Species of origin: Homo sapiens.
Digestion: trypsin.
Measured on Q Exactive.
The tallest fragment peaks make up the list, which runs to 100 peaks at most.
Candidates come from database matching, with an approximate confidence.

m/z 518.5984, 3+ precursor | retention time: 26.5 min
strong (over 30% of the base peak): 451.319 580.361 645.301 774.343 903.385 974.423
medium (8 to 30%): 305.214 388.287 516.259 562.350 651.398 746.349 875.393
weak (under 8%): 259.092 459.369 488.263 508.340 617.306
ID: VREMEEEAEK[TMTpro]
Probability correct: 0.99
Modifications: a TMTpro tag on K10; Intensity explained: 97%; Cleavages seen: 6 of 9; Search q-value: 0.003; Residues the ladder does not order: V1-M4
Fragment matches: y1+ at 451.319, y2+ at 580.361, y3+ at 651.398, b4+ at 516.259, b5+ at 645.301, b6+ at 774.343, b7+ at 903.385, b8+ at 974.423, y2-H2O+ at 562.350, a4+ at 488.263, a5+ at 617.306, a6+ at 746.349, a7+ at 875.393, internal EE at 259.092, tag ion at 305.214